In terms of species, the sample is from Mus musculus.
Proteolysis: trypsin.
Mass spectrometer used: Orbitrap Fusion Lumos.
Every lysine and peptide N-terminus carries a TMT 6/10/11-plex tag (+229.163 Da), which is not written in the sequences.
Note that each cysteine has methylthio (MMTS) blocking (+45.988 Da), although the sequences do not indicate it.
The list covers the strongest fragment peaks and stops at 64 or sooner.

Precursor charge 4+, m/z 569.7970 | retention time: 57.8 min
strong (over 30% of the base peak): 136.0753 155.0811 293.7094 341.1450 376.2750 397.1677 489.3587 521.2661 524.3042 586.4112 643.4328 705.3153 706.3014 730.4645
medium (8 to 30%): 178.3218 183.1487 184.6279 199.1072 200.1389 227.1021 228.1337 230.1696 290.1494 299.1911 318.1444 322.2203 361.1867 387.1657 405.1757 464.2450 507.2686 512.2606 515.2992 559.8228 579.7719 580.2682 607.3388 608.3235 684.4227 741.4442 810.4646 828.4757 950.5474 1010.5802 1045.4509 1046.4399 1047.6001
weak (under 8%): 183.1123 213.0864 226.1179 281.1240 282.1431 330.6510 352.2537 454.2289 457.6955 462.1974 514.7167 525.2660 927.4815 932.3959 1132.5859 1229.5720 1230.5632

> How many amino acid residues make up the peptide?
Its length is 17 residues.

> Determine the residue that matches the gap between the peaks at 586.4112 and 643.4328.
The residue mass of glycine (G) is 57.0215, which matches the gap of 57.0216.

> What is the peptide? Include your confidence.
S[Phospho]PPNPENIAPGYSGPLK (prob. 99%)

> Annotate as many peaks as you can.
136.0753 immonium Y
155.0811 int PG
199.1072 int PE-CO
200.1389 int NI-CO
226.1179 int APG
227.1021 int PE
228.1337 int NI
230.1696 tag ion
293.7094 y_3++
318.1444 int PGY
322.2203 y_4++
341.1450 int NPE
376.2750 y_1+
397.1677 b_1+
405.1757 int PGYS
454.2289 int PENI
462.1974 int PGYSG
489.3587 y_2+
515.2992 y_8-H2O++
524.3042 y_8++
525.2660 int PENIA
559.8228 y_9++
586.4112 y_3+
607.3388 b_4-H3PO4+
643.4328 y_4+
705.3153 b_4+
730.4645 y_5+
950.5474 y_7+
1045.4509 b_7+
1047.6001 y_8+
1229.5720 b_9+

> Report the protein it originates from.
Myozenin-2 (Myoz2, Q9JJW5), residues 116 to 132.

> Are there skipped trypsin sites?
No.

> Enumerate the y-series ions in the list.
y1, y2, y3, y4, y5, y7, y8 and y9.

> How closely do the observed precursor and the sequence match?
From the calculated m/z, 569.7987, an error of -2.9 ppm follows.